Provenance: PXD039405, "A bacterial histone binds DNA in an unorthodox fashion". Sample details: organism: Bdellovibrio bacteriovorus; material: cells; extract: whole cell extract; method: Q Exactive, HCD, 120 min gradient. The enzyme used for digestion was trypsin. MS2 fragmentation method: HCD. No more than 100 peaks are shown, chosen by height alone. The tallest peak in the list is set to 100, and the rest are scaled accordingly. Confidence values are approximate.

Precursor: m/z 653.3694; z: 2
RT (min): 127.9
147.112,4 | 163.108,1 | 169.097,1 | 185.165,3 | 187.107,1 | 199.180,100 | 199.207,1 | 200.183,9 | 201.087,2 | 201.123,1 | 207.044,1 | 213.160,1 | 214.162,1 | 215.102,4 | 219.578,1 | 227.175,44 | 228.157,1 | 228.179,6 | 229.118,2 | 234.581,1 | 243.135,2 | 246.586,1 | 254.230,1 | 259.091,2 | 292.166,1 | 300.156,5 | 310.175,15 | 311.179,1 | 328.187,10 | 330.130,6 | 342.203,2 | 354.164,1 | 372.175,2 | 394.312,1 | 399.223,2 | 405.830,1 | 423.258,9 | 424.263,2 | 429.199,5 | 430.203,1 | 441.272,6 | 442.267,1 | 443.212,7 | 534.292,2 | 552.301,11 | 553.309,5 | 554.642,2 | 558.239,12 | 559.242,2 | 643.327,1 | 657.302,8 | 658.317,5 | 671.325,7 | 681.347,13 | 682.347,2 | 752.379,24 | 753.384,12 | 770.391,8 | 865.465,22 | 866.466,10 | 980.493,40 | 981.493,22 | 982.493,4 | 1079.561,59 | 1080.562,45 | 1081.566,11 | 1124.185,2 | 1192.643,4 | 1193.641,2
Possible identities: {"LIVDLAEELYK": "near certain, 99%"}
Formula: C61H100N12O19; From protein: Probable O-linked GlcNAc transferase (Bd3840, Q6MGT2); Location: 142-152; Protein's organism: Bdellovibrio bacteriovorus
Interpreted peaks: y(1) at 147.112; int(IV-28) at 185.165; int(VD-28) at 187.107; a(2) at 199.180; a(2) 13C at 200.183; int(AE) at 201.087; int(DL-28) at 201.123; int(IV) at 213.160; int(VD) at 215.102; b(2) at 227.175; b(2) 13C at 228.179; int(DL) at 229.118; int(EL) at 243.135; int(EE) at 259.091; y(2)-18 at 292.166; int(DLA) at 300.156; y(2) at 310.175; y(2) 13C at 311.179; int(IVD) at 328.187; int(AEE) at 330.130; int(EEL-18) at 354.164; int(EEL) at 372.175; int(VDLA) at 399.223; y(3) at 423.258; y(3) 13C at 424.263; int(DLAE) at 429.199; int(DLAE) 13C at 430.203; b(4) at 441.272; int(LAEE) at 443.212; y(4)-18 at 534.292; y(4) at 552.301; y(4) 13C at 553.309; y(5) at 681.347; y(5) 13C at 682.347; y(6) at 752.379; y(6) 13C at 753.384; y(7) at 865.465; y(7) 13C at 866.466; y(8) at 980.493; y(8) 13C at 981.493; y(8) 13C2 at 982.493; y(9) at 1079.561; y(9) 13C at 1080.562; y(9) 13C2 at 1081.566; y(10) at 1192.643; y(10) 13C at 1193.641